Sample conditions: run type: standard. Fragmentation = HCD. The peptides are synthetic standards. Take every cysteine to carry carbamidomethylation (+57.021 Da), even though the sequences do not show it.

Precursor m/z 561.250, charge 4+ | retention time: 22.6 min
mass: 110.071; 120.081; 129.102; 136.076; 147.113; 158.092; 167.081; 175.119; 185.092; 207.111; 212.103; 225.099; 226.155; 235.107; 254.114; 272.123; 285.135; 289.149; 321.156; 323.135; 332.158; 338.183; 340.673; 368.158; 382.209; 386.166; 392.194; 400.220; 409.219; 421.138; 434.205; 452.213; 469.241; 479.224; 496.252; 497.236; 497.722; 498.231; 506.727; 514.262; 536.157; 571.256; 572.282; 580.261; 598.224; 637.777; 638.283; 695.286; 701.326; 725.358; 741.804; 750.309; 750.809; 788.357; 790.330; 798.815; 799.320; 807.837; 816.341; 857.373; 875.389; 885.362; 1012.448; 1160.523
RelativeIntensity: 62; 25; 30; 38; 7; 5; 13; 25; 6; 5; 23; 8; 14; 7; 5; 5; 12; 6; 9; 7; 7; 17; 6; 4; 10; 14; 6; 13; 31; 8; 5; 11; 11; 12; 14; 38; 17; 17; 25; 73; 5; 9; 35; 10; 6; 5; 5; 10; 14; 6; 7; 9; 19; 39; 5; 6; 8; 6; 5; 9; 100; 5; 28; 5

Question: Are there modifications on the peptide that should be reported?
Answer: No modification to report.

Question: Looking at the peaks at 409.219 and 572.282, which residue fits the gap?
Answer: The spacing comes out at 163.063. That corresponds to tyrosine (Y), residue mass 163.063.

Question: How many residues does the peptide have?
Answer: Its length is 19 residues.

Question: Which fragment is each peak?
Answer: 175.119 y1 +R, 338.183 y2 +Y, 409.219 y3 +A, 572.282 y4 +Y, 701.326 y5 +E, 788.357 y6 +S, 875.389 y7 +S, 1012.448 y8 +H, 506.727 y8^2, 580.261 y9^2 +F, 637.777 y10^2 +D, 695.286 y11^2 +D, 816.341 y13^2 +NQ, 226.155 b2 +KP, 400.220 b4 +SS, 514.262 b5 +N, 725.358 b7 +PN, 158.092 y1-NH3, 321.156 y2-NH3, 392.194 y3-NH3, 386.166 y6-NH3^2, 857.373 y7-H2O, 497.722 y8-H2O^2, 571.256 y9-H2O^2, 750.309 y12-H2O^2, 750.809 y12-NH3^2, 382.209 b4-H2O, 496.252 b5-H2O, 497.236 b5-NH3, 167.081 int PS-H2O, 185.092 int PS, 207.111 int YA-CO, 212.103 int NP, 225.099 int HS, 235.107 int YA, 254.114 int PSS-H2O, 272.123 int PSS, 285.135 int FH, 110.071 immonium H, 120.081 immonium F, 136.076 immonium Y, 638.283 y10^2 isotope

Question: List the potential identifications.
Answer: KPSSNPNQDDFHSSEYAYR (confidence 99%)

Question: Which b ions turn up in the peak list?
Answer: b2, b4, b5 and b7.

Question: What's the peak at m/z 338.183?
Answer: The peak at m/z 338.183 belongs to y2, i.e. the last 2 residues (YR), charge 1+.

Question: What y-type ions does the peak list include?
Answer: y1, y2, y3, y4, y5, y6, y7, y8, y9, y10, y11 and y13.